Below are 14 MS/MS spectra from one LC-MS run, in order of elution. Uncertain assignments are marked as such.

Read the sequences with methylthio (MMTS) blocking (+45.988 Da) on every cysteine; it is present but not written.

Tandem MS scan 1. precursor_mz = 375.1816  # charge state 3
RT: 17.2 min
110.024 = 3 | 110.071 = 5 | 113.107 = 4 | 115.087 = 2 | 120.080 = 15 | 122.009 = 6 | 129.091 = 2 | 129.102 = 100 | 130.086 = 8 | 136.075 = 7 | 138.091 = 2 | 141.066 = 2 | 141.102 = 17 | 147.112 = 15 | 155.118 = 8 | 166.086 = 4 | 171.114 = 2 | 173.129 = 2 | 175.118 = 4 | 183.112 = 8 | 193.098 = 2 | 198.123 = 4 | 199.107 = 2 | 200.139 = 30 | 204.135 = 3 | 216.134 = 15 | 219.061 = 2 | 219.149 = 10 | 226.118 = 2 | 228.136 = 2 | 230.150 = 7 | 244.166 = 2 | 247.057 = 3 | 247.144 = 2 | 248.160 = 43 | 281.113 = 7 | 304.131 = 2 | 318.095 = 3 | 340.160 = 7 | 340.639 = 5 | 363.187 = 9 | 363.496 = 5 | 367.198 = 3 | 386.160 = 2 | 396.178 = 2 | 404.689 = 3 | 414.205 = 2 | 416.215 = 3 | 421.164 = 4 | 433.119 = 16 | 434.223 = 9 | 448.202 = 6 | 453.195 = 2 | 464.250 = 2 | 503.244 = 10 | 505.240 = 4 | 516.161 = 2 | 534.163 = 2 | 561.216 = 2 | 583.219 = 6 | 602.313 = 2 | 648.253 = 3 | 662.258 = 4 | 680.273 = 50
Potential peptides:
1) NLSKPCADTK as its M+1 isotope, 99%
Elemental formula: C45H79N13O16S2
Matched intensity: 62%
Backbone bonds with an ion: 8 of 9
Ions assigned:
* 129.10 = y1-H2O
* 130.09 = y1-NH3
* 147.11 = y1
* 200.14 = a2
* 228.14 = b2
* 230.15 = y2-H2O
* 248.16 = y2
* 318.10 = PCA internal
* 340.64 = y6++
* 363.19 = y3
* 396.18 = y7-NH3++
* 404.69 = y7++
* 416.22 = y4-H2O
* 433.12 = PCAD internal
* 434.22 = y4
* 448.20 = y8++
* 583.22 = y5
* 662.26 = y6-H2O
* 680.27 = y6

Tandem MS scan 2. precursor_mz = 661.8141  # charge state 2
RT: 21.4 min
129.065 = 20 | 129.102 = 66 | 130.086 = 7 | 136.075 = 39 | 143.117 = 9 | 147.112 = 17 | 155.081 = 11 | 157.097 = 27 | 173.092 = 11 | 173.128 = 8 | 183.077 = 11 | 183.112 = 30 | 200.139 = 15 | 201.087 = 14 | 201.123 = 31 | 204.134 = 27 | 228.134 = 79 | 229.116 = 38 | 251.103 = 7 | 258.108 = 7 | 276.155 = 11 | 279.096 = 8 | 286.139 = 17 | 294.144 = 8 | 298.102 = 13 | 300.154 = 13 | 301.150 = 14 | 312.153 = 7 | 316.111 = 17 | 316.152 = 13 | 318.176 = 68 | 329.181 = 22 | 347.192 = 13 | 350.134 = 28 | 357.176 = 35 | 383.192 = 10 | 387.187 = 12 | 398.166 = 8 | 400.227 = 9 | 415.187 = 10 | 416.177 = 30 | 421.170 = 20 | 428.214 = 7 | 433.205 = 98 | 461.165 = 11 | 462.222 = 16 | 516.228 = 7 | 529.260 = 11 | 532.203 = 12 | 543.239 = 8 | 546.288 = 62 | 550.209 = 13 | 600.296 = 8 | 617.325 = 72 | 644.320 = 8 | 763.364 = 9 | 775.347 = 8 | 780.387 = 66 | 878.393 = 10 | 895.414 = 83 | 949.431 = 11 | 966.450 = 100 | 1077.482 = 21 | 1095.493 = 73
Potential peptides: no reliable match

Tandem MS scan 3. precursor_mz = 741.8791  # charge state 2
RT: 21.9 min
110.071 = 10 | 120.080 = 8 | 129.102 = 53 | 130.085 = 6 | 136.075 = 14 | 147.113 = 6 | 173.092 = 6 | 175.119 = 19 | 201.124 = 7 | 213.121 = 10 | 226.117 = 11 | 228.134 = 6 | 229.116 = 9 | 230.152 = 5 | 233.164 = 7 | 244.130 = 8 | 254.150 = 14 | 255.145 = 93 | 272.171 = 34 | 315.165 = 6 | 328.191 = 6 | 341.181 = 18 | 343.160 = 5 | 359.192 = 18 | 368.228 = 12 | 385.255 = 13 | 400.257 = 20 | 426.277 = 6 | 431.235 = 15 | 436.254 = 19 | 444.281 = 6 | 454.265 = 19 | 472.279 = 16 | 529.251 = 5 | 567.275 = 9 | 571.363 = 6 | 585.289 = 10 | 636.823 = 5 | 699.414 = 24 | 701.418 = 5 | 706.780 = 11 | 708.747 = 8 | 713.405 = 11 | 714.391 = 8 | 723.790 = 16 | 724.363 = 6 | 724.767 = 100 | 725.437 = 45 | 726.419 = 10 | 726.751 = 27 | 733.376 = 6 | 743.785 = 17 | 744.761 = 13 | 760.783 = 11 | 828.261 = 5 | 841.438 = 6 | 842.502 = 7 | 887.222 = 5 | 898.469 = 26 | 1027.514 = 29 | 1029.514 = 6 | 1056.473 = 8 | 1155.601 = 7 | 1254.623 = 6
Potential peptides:
1) (fo)-IADKEGVPVDQQR, 35%
Ions assigned:
* 175.12 = y1
* 213.12 = b2
* 431.24 = y3
* 567.28 = b5-H2O
* 585.29 = b5
* 724.36 = b7-NH3
* 733.38 = prec-NH3++
* 841.44 = y7
* 898.47 = y8
* 1027.51 = y9
* 1155.60 = y10

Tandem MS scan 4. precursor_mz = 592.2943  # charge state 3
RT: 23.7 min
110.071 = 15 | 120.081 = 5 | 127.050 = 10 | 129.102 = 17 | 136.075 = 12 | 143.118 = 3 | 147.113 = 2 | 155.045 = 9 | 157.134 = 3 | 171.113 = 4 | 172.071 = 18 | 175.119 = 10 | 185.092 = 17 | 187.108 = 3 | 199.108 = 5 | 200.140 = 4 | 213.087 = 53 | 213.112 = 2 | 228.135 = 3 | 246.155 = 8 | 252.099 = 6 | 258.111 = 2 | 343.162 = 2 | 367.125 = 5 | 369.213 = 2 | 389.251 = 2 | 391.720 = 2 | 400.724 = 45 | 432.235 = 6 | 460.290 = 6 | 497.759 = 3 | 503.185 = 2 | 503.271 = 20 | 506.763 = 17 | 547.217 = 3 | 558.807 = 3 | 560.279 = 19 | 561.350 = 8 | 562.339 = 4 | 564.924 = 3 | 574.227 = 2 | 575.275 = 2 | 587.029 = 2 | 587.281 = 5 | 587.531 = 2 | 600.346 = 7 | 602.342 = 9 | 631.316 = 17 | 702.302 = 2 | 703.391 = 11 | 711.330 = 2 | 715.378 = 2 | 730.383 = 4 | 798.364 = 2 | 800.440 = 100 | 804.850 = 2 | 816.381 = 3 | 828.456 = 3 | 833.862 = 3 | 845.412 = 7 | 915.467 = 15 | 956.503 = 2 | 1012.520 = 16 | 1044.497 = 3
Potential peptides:
1) QELTTEGGLDVAGQEAR as its M+1 isotope, 90%
Elemental formula: C72H120N22O30
Matched intensity: 13%
Backbone bonds with an ion: 8 of 16
Ions assigned:
* 175.12 = y1
* 246.16 = y2
* 258.11 = b2
* 560.28 = y5
* 631.32 = y6
* 730.38 = y7
* 798.36 = b8-H2O
* 816.38 = b8
* 845.41 = y8
* 1044.50 = b10

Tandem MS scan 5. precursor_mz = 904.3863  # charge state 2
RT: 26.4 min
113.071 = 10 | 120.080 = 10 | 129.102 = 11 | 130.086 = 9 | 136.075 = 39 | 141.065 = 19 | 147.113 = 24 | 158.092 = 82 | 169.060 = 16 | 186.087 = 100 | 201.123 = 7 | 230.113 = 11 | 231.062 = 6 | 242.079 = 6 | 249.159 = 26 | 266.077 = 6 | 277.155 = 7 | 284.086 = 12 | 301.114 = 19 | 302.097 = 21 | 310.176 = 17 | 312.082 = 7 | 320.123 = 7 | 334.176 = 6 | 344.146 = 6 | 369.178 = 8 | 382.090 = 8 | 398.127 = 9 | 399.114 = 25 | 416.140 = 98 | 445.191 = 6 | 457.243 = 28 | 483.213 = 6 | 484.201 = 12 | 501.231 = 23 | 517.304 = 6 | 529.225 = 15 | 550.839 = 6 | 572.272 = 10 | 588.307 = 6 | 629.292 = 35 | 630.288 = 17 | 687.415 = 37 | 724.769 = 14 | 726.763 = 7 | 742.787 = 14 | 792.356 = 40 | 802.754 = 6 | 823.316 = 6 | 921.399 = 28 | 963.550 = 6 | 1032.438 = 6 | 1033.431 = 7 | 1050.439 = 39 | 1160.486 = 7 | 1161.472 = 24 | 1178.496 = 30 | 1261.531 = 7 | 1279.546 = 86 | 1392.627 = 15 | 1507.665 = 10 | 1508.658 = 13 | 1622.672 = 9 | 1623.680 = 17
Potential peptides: not identified

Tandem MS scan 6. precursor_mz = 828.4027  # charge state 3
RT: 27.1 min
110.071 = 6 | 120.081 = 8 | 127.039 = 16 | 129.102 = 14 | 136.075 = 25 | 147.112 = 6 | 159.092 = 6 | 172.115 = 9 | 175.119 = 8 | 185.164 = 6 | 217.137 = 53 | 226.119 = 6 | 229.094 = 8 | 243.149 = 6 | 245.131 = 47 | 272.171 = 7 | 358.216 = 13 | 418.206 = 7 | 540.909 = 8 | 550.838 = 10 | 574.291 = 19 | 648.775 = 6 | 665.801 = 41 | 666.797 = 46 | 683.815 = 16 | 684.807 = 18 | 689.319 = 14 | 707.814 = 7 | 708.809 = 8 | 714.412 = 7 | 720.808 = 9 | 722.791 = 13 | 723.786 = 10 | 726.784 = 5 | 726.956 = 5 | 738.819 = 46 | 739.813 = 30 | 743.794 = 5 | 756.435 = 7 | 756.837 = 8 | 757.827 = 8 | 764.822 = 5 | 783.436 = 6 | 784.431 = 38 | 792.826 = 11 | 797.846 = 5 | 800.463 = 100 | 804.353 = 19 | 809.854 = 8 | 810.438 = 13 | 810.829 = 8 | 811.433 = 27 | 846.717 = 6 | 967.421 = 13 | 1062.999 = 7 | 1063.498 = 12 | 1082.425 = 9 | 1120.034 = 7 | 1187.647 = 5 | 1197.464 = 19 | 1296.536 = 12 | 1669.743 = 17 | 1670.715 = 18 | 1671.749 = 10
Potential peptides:
1) MLIVNNKPLYVDDYDDGVQDR as its M+1 isotope, 85%
2) MLIVN(deam)NKPLYVDDYDDGVQDR, 10%
3) MLIVNN(deam)KPLYVDDYDDGVQDR, 5%
Elemental formula: C108H168N28O37S
Matched intensity: 31%
Backbone bonds with an ion: 12 of 20
Ions assigned (first sequence):
* 136.08 = imm Y
* 175.12 = y1
* 217.14 = a2
* 245.13 = b2
* 358.22 = b3
* 418.21 = y3
* 574.29 = y5
* 648.78 = y11++
* 689.32 = y6
* 804.35 = y7
* 967.42 = y8
* 1063.00 = y18++
* 1063.50 = y18++ iso1
* 1082.43 = y9
* 1197.46 = y10
* 1296.54 = y11
* 1669.74 = y14

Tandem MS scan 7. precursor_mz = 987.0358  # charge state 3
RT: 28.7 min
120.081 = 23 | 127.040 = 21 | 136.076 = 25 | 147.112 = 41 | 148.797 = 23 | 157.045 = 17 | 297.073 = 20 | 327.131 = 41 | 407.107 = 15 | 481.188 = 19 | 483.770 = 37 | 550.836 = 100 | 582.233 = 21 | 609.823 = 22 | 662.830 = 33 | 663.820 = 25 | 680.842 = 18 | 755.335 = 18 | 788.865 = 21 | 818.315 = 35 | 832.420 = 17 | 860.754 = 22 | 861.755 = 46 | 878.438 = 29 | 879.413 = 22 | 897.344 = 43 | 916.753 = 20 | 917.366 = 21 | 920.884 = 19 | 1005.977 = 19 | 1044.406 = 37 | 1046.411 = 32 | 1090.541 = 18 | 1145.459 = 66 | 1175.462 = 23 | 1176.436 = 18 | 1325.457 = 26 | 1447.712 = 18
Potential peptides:
1) CFANGAHAVEECPDNYTFDAETGQCK as its M+1 isotope, 85%
Elemental formula: C121H176N32O43S6
Matched intensity: 42%
Backbone bonds with an ion: 11 of 25
Ions assigned:
* 120.08 = imm F
* 136.08 = imm Y
* 147.11 = y1
* 297.07 = b2
* 327.13 = PDN internal
* 481.19 = y4
* 582.23 = y5
* 818.32 = b8
* 897.34 = y8
* 917.37 = b9
* 1044.41 = y9
* 1046.41 = b10
* 1145.46 = y10
* 1175.46 = b11

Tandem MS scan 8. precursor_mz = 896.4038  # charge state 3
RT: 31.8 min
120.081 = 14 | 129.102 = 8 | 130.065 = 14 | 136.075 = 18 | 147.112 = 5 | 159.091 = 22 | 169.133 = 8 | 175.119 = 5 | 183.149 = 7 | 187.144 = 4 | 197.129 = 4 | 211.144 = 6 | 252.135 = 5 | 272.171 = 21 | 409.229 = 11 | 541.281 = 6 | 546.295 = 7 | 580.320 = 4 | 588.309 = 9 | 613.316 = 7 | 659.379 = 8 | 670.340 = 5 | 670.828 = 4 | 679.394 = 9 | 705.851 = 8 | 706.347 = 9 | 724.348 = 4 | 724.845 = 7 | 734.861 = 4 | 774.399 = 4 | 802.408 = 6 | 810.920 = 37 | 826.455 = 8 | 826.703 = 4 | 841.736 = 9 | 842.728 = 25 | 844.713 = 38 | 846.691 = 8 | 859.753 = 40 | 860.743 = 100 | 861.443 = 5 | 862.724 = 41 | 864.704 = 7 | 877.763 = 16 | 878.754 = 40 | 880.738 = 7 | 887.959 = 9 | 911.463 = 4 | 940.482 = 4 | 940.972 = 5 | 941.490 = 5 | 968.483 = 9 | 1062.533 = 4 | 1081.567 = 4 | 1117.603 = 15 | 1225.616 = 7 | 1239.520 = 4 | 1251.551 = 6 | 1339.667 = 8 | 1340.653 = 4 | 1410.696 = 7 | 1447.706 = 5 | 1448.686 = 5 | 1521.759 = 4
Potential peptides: none found

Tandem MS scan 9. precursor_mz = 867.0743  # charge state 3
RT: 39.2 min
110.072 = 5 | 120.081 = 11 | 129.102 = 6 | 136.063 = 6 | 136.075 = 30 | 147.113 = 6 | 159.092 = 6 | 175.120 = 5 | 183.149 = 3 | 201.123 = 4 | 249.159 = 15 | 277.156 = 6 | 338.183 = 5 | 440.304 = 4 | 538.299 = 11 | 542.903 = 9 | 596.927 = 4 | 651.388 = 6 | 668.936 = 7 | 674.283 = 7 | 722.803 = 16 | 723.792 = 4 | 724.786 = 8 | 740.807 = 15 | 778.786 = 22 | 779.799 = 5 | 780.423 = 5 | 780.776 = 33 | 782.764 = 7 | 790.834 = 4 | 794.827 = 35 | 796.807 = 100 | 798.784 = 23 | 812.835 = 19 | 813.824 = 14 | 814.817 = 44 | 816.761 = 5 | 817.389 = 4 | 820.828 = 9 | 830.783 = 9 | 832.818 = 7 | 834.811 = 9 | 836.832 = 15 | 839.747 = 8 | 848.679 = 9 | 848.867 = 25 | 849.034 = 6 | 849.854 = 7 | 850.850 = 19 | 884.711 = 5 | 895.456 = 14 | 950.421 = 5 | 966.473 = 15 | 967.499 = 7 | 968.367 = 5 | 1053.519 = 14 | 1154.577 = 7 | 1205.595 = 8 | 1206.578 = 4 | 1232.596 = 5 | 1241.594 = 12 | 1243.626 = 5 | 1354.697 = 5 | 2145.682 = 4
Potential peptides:
1) YLPEDAFNYMLSTSADELSIYR as its M+1 isotope, 99%
Elemental formula: C117H172N26O39S
Matched intensity: 23%
Backbone bonds with an ion: 13 of 21
Ions assigned:
* 120.08 = imm F
* 136.08 = imm Y
* 175.12 = y1
* 249.16 = a2
* 277.16 = b2
* 338.18 = y2
* 538.30 = y4
* 651.39 = y5
* 674.28 = PEDAFN internal
* 780.42 = y6
* 895.46 = y7
* 950.42 = b8
* 966.47 = y8
* 1053.52 = y9
* 1154.58 = y10
* 1241.59 = y11
* 1354.70 = y12

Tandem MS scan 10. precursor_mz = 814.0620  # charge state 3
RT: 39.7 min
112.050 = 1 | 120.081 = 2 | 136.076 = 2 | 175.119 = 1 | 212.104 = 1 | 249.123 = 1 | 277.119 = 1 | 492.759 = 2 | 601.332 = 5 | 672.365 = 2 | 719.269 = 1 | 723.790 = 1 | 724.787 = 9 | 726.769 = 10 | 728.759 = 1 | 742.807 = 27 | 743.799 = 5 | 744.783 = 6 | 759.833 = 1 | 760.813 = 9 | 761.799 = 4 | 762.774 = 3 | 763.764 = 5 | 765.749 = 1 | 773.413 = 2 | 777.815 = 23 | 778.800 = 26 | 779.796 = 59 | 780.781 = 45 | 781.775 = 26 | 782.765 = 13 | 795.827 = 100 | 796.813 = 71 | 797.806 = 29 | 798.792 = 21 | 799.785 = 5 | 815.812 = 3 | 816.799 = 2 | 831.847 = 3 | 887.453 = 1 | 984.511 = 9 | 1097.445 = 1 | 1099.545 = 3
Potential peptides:
1) FEVDNM(ox)IVCLIDPNTAPLSER as its M+2 isotope, 80%
Ions assigned:
* 120.08 = imm F
* 175.12 = y1
* 249.12 = a2
* 277.12 = b2
* 492.76 = y9++
* 601.33 = y5
* 672.37 = y6
* 773.41 = y7
* 887.45 = y8
* 984.51 = y9
* 1099.55 = y10

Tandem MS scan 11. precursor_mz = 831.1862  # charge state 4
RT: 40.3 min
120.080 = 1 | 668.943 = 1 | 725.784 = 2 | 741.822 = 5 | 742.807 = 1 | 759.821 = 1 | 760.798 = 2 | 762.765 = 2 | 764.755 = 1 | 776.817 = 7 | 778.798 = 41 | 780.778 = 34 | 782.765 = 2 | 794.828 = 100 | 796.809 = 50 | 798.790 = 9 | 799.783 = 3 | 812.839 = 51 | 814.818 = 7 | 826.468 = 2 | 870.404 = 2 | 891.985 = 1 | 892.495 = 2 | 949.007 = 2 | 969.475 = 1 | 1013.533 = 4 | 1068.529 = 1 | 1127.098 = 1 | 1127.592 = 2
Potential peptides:
1) LIDRPIRPLFPEGFMNEVQVVCTVVSTSK as its M+1 isotope, 90%
Elemental formula: C148H242N38O42S3
Matched intensity: 5%
Backbone bonds with an ion: 7 of 28
Ions assigned:
* 120.08 = imm F
* 826.47 = b14++
* 870.40 = y8
* 891.99 = b15++
* 949.01 = b16++
* 969.48 = y9
* 1013.53 = b17++
* 1068.53 = y10
* 1127.10 = b19++
* 1127.59 = b19++ iso1

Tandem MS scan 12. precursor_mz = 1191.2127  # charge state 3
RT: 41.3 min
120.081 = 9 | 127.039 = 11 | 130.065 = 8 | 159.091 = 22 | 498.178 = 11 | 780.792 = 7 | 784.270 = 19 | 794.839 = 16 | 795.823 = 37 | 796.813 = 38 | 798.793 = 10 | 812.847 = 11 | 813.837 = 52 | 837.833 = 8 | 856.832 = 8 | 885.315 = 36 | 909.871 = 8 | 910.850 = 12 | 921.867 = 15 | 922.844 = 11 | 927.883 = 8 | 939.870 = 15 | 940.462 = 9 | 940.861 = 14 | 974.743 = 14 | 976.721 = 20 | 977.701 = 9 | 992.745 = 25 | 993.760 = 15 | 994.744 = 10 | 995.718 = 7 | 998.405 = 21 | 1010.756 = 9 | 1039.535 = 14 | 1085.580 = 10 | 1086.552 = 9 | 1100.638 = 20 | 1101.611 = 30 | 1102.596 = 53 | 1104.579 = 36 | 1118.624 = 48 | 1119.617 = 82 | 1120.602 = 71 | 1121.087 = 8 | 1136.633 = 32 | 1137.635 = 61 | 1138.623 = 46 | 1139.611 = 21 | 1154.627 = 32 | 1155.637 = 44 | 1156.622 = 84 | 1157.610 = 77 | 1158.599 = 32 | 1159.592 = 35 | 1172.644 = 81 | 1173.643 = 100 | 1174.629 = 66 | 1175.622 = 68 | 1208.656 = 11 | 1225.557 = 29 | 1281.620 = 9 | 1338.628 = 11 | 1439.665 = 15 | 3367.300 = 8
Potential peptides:
1) LGTFNGHGGVIWCLDVDWQSINLITGGGDSSCR as its M+2 isotope, 60%
Ions assigned:
* 120.08 = imm F
* 159.09 = imm W
* 498.18 = y4
* 784.27 = y8
* 885.32 = y9
* 940.46 = b10
* 998.41 = y10
* 1338.63 = y13

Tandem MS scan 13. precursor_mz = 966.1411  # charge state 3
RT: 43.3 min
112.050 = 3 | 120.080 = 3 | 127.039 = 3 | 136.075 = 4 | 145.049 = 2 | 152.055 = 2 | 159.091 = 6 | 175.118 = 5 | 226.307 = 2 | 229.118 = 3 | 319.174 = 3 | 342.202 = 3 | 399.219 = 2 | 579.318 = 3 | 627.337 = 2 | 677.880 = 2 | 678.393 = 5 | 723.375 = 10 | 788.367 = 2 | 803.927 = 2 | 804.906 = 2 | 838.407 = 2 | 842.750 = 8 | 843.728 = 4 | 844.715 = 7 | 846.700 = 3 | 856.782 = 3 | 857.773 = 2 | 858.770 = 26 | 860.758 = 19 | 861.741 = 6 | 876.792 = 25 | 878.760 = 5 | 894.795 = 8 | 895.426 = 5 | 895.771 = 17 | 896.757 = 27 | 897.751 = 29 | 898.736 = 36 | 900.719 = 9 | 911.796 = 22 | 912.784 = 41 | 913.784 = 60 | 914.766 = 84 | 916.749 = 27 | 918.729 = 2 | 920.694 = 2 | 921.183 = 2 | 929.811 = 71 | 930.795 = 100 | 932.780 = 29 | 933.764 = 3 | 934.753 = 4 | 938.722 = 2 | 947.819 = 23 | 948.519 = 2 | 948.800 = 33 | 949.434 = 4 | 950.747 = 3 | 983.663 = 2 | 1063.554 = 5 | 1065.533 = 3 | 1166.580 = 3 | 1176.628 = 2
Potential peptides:
1) VELLGDIPIPECMTYLDNGVVFIGSR, 50%
Ions assigned:
* 120.08 = imm F
* 136.08 = imm Y
* 175.12 = y1
* 229.12 = b2
* 319.17 = y3
* 342.20 = b3
* 579.32 = y5
* 627.34 = b6
* 678.39 = y6
* 948.52 = y9
* 1063.55 = y10
* 1176.63 = b11

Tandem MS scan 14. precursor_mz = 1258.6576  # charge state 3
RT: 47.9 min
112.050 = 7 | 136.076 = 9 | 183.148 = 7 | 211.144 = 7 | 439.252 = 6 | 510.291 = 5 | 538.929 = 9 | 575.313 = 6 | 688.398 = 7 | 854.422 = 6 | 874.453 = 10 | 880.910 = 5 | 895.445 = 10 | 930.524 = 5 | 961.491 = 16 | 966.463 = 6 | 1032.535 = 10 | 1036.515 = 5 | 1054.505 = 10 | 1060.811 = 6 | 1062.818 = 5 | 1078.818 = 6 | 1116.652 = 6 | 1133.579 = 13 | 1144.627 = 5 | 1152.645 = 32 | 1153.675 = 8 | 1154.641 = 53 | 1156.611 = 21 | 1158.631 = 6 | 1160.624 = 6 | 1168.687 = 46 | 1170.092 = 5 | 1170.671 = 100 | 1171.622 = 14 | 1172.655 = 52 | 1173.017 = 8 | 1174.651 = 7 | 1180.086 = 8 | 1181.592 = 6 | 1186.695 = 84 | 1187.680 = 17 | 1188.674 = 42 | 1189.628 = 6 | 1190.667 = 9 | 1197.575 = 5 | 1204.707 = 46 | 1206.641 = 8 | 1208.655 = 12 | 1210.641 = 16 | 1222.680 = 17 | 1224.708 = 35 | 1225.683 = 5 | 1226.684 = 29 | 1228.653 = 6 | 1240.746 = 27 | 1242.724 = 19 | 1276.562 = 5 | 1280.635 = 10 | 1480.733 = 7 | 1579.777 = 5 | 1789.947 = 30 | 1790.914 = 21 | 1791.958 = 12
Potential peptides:
1) IIYTFTDEAPALATYSLLPIVEAFTASADIAVETR as its M+1 isotope, 90%
Elemental formula: C174H270N38O55
Matched intensity: 16%
Backbone bonds with an ion: 12 of 34
Ions assigned:
* 136.08 = imm Y
* 575.31 = y5
* 688.40 = y6
* 854.42 = b7
* 874.45 = y8
* 961.49 = y9
* 1032.54 = y10
* 1036.52 = b9-H2O
* 1054.51 = b9
* 1133.58 = y11
* 1210.64 = y23-H2O++
* 1280.64 = y12
* 1480.73 = y14
* 1579.78 = y15
* 1789.95 = y17

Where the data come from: Digest: trypsin. Mass spectrometer: Orbitrap Exploris 480. Fragmentation method: HCD.